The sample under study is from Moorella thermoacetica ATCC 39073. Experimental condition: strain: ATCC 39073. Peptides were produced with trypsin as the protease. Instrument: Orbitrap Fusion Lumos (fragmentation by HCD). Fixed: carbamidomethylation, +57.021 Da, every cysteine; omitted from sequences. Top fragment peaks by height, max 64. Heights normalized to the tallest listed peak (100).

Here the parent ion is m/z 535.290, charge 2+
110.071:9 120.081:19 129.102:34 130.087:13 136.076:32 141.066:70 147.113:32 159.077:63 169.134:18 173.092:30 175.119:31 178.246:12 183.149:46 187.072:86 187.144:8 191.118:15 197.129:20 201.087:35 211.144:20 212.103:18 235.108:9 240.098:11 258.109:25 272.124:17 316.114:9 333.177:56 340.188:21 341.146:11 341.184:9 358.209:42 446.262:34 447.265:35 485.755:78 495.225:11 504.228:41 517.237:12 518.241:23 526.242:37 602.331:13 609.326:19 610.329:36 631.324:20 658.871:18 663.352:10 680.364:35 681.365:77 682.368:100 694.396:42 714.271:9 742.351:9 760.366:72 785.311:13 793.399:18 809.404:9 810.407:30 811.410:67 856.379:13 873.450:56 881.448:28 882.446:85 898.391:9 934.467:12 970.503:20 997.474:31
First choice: VPIEICPNK (99%)
Calculated monoisotopic mass: 1068.5638 Da; Backbone bonds with an ion: 7 of 8; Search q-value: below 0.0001; Neutral mass: 1068.565 Da; Residues the ladder does not order: P7-N8
Ion assignments: y1-H2O (129.102), y1-NH3 (130.087), y1 (147.113), a2 (169.134), b2 (197.129), int. PIE (340.188), y3-NH3 (341.184), y3 (358.209), y8++ (485.755), y4 (518.241), y5 (631.324), y6-H2O (742.351), y6 (760.366), y7 (873.450), y8 (970.503)
Another precursor seems to contribute: ADAEAYLGEK (2+), giving b2 (187.072), b3 (258.109), y3 (333.177), y4 (446.262), y5 (609.326), y6 (680.364), y7 (809.404)